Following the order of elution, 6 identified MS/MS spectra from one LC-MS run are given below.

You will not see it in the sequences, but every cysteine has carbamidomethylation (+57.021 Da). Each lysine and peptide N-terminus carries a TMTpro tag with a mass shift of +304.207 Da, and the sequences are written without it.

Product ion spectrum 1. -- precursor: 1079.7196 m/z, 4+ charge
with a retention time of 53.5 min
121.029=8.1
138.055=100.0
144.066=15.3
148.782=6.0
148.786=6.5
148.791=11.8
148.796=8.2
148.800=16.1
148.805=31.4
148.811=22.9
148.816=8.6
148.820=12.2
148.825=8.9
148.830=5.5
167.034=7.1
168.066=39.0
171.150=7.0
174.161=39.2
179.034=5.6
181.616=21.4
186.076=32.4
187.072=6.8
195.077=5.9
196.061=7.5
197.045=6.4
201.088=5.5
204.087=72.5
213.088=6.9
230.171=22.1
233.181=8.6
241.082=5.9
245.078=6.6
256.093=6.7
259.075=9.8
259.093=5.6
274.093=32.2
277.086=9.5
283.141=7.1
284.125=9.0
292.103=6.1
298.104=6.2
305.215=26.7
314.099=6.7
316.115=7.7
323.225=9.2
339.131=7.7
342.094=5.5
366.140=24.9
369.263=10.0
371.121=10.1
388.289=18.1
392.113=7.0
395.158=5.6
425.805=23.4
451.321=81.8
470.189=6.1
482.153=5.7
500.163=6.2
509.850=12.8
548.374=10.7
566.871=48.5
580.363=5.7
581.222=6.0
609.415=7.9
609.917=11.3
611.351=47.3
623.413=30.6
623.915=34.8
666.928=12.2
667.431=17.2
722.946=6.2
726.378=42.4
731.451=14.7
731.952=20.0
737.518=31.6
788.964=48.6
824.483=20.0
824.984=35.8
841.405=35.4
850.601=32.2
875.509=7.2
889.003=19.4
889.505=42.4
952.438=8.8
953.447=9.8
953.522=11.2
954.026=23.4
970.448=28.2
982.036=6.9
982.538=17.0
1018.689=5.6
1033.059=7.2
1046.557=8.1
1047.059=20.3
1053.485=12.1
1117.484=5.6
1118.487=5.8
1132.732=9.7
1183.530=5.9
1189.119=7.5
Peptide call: KLPANISEDAEEGEVS(ph)DEDS(ph)ADEM(ox)EDDCK
Probability correct: 99%
Lower-ranked matches: none
Mods: phosphorylation on S16, phosphorylation on S20 and oxidation on M24
Monoisotopic mass: 4314.8416 Da
Precursor mass error: +1.8 ppm
Matched intensity: 47%
Bond coverage: 19 of 28
Source protein: 1-phosphatidylinositol 4,5-bisphosphate phosphodiesterase eta-2 (Plch2, A2AP18)
Position in protein: 546-574
Order not shown by the fragments: P3-A4, V15-E23
Fragment ions: {"283.141": "internal-PAN", "298.104": "internal-EDA-H2O", "305.215": "whole tag", "316.115": "internal-EDA", "369.263": "b1^2", "392.113": "internal-DEM(ox)", "425.805": "b2^2", "451.321": "y1", "509.850": "b4^2", "566.871": "b5^2", "611.351": "y2", "623.413": "b6^2", "623.915": "b6^2 iso1", "666.928": "b7^2", "667.431": "b7^2 iso1", "726.378": "y3", "731.451": "b8^2", "731.952": "b8^2 iso1", "737.518": "b1", "788.964": "b9^2", "824.483": "b10^2", "824.984": "b10^2 iso1", "841.405": "y4", "850.601": "b2", "889.003": "b11^2", "952.438": "y5-H2O", "953.447": "y5-H2O iso1", "953.522": "b12^2", "954.026": "b12^2 iso1", "970.448": "y5", "982.036": "b13^2", "1018.689": "b4", "1046.557": "b14^2", "1053.485": "y6-CH4SO", "1117.484": "y6", "1118.487": "y6 iso1", "1132.732": "b5"}

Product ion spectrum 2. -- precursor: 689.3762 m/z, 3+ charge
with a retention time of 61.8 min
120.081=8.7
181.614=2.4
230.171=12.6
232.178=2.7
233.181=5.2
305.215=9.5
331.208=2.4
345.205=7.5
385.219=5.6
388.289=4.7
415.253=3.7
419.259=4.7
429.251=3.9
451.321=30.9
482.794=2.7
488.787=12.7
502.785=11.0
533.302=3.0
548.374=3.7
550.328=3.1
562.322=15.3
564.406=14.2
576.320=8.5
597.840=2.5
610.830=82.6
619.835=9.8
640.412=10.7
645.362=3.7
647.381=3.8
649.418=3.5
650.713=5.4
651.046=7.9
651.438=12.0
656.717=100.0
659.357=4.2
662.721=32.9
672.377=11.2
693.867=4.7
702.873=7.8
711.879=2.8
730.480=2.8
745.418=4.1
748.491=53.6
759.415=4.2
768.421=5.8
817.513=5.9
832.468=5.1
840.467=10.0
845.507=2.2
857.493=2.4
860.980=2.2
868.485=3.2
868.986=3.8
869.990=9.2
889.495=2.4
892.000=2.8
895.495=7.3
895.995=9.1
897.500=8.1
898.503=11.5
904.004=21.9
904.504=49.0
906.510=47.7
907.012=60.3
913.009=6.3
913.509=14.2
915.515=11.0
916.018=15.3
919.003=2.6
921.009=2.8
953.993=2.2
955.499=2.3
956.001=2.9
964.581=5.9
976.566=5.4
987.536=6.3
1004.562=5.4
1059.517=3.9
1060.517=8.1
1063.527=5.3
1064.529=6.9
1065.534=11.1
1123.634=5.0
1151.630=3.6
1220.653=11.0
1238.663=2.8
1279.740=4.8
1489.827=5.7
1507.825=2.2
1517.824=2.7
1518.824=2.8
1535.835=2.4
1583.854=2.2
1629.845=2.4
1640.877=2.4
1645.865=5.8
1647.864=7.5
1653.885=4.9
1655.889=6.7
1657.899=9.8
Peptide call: NNRPAFFS(ph)PSLK
Probability correct: 99%
Lower-ranked matches: none
Mods: phosphorylation on S8
Monoisotopic mass: 2065.1007 Da
Precursor mass error: +2.9 ppm
Matched intensity: 46%
Bond coverage: 10 of 11
Order not shown by the fragments: P4-A5
Fragment ions: {"120.081": "immonium F", "305.215": "whole tag", "345.205": "b3^2", "385.219": "b4-NH3^2", "419.259": "b1", "429.251": "b5^2", "451.321": "y1", "482.794": "y6-H3PO4^2", "502.785": "b6^2", "533.302": "b2", "564.406": "y2", "576.320": "b7^2", "610.830": "b8-H3PO4^2", "651.438": "y3", "656.717": "prec-H3PO4^3", "659.357": "b9-H3PO4^2", "672.377": "b3-NH3", "702.873": "b10-H3PO4^2", "730.480": "y4-H2O", "748.491": "y4", "759.415": "b11-H3PO4^2", "817.513": "y5-H3PO4", "840.467": "b5-NH3", "857.493": "b5", "964.581": "y6-H3PO4", "976.566": "a6", "987.536": "b6-NH3", "1004.562": "b6", "1123.634": "a7", "1151.630": "b7", "1220.653": "b8-H3PO4", "1279.740": "y9-H3PO4", "1517.824": "b11-H3PO4", "1518.824": "b11-H3PO4 iso1", "1629.845": "y11-H2O", "1647.864": "y11"}

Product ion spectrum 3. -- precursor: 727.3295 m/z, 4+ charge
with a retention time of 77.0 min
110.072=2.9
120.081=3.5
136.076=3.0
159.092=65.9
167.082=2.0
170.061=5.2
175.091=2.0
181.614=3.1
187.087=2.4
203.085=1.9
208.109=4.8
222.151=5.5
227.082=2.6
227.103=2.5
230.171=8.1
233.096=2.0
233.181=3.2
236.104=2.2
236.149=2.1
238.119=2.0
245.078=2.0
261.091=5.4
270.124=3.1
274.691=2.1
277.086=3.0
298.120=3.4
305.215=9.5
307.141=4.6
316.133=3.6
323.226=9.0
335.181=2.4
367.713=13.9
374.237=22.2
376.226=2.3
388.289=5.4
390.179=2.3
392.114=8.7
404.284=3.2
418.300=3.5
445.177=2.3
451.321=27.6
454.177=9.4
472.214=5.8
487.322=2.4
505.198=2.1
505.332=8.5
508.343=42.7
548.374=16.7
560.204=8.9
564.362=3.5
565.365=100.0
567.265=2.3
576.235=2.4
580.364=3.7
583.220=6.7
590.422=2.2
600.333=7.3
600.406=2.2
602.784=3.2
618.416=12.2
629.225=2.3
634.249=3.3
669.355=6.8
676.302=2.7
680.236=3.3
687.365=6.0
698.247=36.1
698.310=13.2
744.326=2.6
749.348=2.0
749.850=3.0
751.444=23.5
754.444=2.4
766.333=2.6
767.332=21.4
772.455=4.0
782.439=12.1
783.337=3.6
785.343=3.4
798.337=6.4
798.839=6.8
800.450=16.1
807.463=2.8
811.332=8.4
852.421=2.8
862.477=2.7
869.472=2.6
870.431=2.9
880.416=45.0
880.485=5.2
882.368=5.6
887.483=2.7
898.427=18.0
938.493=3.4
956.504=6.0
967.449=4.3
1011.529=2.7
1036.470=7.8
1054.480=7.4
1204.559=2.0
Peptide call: S(ph)PESLSS(ph)PAM(ox)EDLAMEWGGK
Probability correct: 85%
Lower-ranked matches: S(ph)PESLSS(ph)PAMEDLAM(ox)EWGGK, probability 5%
The fragments leave the site open.
Mods: phosphorylation on S1, phosphorylation on S7 and oxidation on M10
Monoisotopic mass: 2905.2813 Da
Precursor mass error: +2.6 ppm
Matched intensity: 60%
Bond coverage: 10 of 19
Source protein: Microtubule-associated protein 1A (Map1a, Q9QYR6)
Position in protein: 1310-1329
Order not shown by the fragments: P2-E3, S6-A14
Fragment ions (first sequence): {"159.092": "immonium W", "175.091": "internal-AM-CO", "203.085": "internal-AM", "227.103": "internal-PE", "233.096": "internal-ME-CO", "245.078": "internal-ED", "261.091": "internal-ME", "277.086": "internal-M(ox)E", "298.120": "internal-EW-H2O", "305.215": "whole tag", "316.133": "internal-EW", "367.713": "y4-NH3^2", "376.226": "y4^2", "392.114": "internal-M(ox)ED", "445.177": "internal-PAM(ox)E", "451.321": "y1", "472.214": "b1", "505.198": "internal-M(ox)EDL", "508.343": "y2", "560.204": "internal-PAM(ox)ED", "565.365": "y3", "600.333": "b3-H3PO4", "687.365": "b4-H3PO4", "698.310": "b3", "751.444": "y4", "767.332": "b4-H2O", "785.343": "b4", "800.450": "b5-H3PO4", "862.477": "y5-H2O", "870.431": "a5", "880.416": "b5-H2O", "880.485": "y5", "887.483": "b6-H3PO4", "898.427": "b5", "967.449": "b6-H2O", "1011.529": "y6", "1054.480": "b7-H3PO4"}

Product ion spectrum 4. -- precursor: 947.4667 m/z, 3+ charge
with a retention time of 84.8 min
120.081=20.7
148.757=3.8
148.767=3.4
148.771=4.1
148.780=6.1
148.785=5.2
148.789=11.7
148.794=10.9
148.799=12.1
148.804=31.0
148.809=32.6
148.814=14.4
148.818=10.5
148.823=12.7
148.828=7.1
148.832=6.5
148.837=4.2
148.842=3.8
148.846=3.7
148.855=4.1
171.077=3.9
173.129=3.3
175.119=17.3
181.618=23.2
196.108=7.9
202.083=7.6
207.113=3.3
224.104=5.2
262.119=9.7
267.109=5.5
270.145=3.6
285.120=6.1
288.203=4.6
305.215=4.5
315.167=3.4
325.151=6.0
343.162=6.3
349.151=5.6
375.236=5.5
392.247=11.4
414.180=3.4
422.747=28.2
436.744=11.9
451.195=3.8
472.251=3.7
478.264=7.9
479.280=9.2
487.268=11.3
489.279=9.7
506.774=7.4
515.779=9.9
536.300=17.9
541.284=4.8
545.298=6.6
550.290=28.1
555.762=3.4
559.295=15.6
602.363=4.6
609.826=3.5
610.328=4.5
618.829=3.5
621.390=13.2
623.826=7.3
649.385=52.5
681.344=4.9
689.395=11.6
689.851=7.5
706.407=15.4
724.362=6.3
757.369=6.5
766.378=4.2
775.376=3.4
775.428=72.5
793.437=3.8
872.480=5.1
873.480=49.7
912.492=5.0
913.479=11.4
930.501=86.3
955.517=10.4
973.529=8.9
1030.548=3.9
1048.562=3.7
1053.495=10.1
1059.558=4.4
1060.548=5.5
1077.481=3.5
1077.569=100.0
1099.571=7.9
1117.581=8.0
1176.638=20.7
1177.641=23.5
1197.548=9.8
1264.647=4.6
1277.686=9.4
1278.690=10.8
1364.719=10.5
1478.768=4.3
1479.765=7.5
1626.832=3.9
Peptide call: SSGLGS(ph)PTGSFNSTVFGPSSLNSLR
Probability correct: 98%
Lower-ranked matches: none
Mods: phosphorylation on S6
Monoisotopic mass: 2839.3714 Da
Precursor mass error: +2.4 ppm
Matched intensity: 59%
Bond coverage: 18 of 24
Source protein: Forkhead box protein O3 (Foxo3, Q9WVH4)
Position in protein: 419-443
Order not shown by the fragments: S6-F11, P18-S19
Fragment ions: {"120.081": "immonium F", "175.119": "y1", "202.083": "internal-NS", "262.119": "internal-FN", "288.203": "y2", "305.215": "whole tag", "315.167": "internal-SLN", "343.162": "internal-PTGS", "349.151": "internal-SFN", "375.236": "y3", "392.247": "b1", "472.251": "y4-NH3", "479.280": "b2", "489.279": "y4", "536.300": "b3", "602.363": "y5", "621.390": "a4", "649.385": "b4", "689.395": "y6", "706.407": "b5", "775.428": "b6-H3PO4", "872.480": "b7-H3PO4", "873.480": "y8", "912.492": "y9-H2O", "913.479": "y9-NH3", "930.501": "y9", "973.529": "b8-H3PO4", "1030.548": "b9-H3PO4", "1053.495": "b8-H2O", "1059.558": "y10-H2O", "1060.548": "y10-NH3", "1077.569": "y10", "1117.581": "b10-H3PO4", "1176.638": "y11", "1177.641": "y11 iso1", "1197.548": "b10-H2O", "1264.647": "b11-H3PO4", "1277.686": "y12", "1278.690": "y12 iso1", "1364.719": "y13", "1478.768": "y14", "1479.765": "y14 iso1"}

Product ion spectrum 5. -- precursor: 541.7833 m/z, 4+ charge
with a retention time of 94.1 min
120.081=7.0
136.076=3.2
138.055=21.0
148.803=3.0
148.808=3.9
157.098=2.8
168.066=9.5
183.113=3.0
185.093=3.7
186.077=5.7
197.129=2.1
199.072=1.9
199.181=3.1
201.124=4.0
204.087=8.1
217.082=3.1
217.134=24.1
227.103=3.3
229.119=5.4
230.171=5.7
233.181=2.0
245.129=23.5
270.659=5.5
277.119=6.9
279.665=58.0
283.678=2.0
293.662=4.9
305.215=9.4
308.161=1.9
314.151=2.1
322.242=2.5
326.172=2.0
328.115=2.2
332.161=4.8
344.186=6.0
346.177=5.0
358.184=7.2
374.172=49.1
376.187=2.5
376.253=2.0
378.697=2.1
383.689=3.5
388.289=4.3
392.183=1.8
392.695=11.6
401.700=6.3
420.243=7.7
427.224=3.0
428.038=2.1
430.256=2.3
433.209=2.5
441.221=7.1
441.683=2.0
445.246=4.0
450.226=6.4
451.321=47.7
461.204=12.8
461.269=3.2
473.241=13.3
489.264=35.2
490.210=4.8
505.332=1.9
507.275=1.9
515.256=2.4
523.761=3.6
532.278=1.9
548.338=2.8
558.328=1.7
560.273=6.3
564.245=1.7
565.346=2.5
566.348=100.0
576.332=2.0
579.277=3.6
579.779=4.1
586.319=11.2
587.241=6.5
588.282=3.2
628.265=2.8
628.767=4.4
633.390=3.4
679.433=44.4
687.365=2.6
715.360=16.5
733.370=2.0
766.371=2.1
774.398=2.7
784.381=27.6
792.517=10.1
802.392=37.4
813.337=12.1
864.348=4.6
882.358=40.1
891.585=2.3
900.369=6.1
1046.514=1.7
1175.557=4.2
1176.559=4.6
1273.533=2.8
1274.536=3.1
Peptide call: DS(ph)PESPFEVIIDK
Probability correct: 99%
Lower-ranked matches: none
Mods: phosphorylation on S2
Monoisotopic mass: 2163.0998 Da
Precursor mass error: +2.0 ppm
Matched intensity: 64%
Bond coverage: 9 of 12
Source protein: Reticulon-3 (Rtn3, Q9ES97)
Position in protein: 229-241
Order not shown by the fragments: P3-E4, P6-E8
Fragment ions: {"120.081": "immonium F", "157.098": "internal-SP-CO", "185.093": "internal-SP", "199.072": "internal-ES-H2O", "201.124": "internal-EV-CO", "217.082": "internal-ES", "217.134": "internal-PF-CO", "227.103": "internal-PE", "229.119": "internal-EV", "245.129": "internal-PF", "277.119": "internal-FE", "283.678": "y2^2", "305.215": "whole tag", "314.151": "internal-SPF-H2O", "332.161": "internal-SPF", "374.172": "internal-PFE", "376.187": "internal-FEV", "420.243": "b1", "451.321": "y1", "461.204": "internal-ESPF", "473.241": "internal-PFEV", "489.264": "b2-H3PO4", "548.338": "y2-H2O", "566.348": "y2", "586.319": "b3-H3PO4", "587.241": "b2", "679.433": "y3", "715.360": "b4-H3PO4", "792.517": "y4", "802.392": "b5-H3PO4", "813.337": "b4", "882.358": "b5-H2O", "891.585": "y5", "900.369": "b5", "1046.514": "b7-H3PO4", "1175.557": "b8-H3PO4", "1176.559": "b8-H3PO4 iso1", "1273.533": "b8", "1274.536": "b8 iso1"}

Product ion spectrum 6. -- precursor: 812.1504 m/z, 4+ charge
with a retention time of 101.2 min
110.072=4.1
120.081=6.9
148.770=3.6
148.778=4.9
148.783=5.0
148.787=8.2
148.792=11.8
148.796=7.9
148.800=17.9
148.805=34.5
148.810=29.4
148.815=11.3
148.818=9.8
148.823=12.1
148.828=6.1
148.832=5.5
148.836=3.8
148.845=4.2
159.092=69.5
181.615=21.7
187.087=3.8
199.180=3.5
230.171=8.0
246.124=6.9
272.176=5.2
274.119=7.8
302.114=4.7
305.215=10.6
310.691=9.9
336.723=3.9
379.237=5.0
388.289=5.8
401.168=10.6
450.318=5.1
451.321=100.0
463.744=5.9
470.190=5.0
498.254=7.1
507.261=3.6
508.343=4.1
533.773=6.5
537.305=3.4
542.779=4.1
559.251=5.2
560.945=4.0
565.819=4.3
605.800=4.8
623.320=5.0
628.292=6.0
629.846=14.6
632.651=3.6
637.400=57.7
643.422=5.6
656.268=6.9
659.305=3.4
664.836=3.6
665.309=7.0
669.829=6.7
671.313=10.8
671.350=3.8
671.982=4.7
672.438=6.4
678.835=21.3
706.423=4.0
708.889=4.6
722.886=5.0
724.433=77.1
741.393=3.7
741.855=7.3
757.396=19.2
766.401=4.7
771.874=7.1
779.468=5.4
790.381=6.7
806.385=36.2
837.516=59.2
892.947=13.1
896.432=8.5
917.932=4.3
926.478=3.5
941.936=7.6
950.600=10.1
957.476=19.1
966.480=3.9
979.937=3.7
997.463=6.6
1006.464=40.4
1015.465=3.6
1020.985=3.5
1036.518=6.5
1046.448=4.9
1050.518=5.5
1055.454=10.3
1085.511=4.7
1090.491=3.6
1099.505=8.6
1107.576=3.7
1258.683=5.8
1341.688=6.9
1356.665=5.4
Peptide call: RLS(ph)NASASGQWS(ph)PTSDWILSWK
Probability correct: 85%
Lower-ranked matches: RLS(ph)NASASGQWSPTS(ph)DWILSWK, probability 10%
The fragments leave the site open.
Mods: phosphorylation on S3 and phosphorylation on S12
Monoisotopic mass: 3244.5605 Da
Precursor mass error: +3.7 ppm
Matched intensity: 58%
Bond coverage: 12 of 21
Source protein: Protein HID1 (Hid1, Q8R1F6)
Position in protein: 668-689
Order not shown by the fragments: R1-S3, N4-A5, S8-Q10, S12-D16
Fragment ions (first sequence): {"159.092": "immonium W", "246.124": "internal-SW-CO", "274.119": "internal-SW", "302.114": "internal-DW", "305.215": "whole tag", "310.691": "y2-NH3^2", "379.237": "b4-H3PO4^2", "401.168": "internal-PTSD", "451.321": "y1", "463.744": "b5^2", "498.254": "b6-H2O^2", "507.261": "b6^2", "533.773": "b7-H2O^2", "537.305": "b8-H3PO4^2", "542.779": "b7^2", "565.819": "b9-H3PO4^2", "605.800": "b9-H2O^2", "629.846": "b10-H3PO4^2", "637.400": "y2", "643.422": "b3-H3PO4", "669.829": "b10-H2O^2", "678.835": "b10^2", "706.423": "y3-H2O", "722.886": "b11-H3PO4^2", "724.433": "y3", "741.393": "b3", "771.874": "b11^2", "806.385": "b12-H3PO4^2", "837.516": "y4", "926.478": "b5", "950.600": "y5", "1006.464": "b16-H3PO4^2", "1046.448": "b16-H2O^2", "1055.454": "b16^2", "1099.505": "b17-H3PO4^2", "1258.683": "b10-H3PO4", "1356.665": "b10"}

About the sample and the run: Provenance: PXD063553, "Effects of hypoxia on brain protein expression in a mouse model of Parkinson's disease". Species sampled: Mus musculus. The study tests whether chronic continuous hypoxia (11% oxygen) prevents neurodegeneration in a mouse Parkinson's disease model made by intrastriatal injection of alpha-synuclein preformed fibrils, with alpha-synuclein monomer as the control. Substantia nigra proteomes and phosphoproteomes from four groups (monomer or fibril injection, each under normoxia or hypoxia) were quantified by TMTpro multiplexing. Sample details: strain: C57BL/6J; material: substantia nigra; extract: phosphopeptide enrichment (Fe-NTA); method: TMTpro multiplex, Orbitrap LC-MS/MS; mixed conditions: alpha-synuclein monomer or preformed fibril injection, normoxia (21% oxygen) or hypoxia (11% oxygen). Protein digestion was performed with trypsin. Precursor fragmentation: HCD.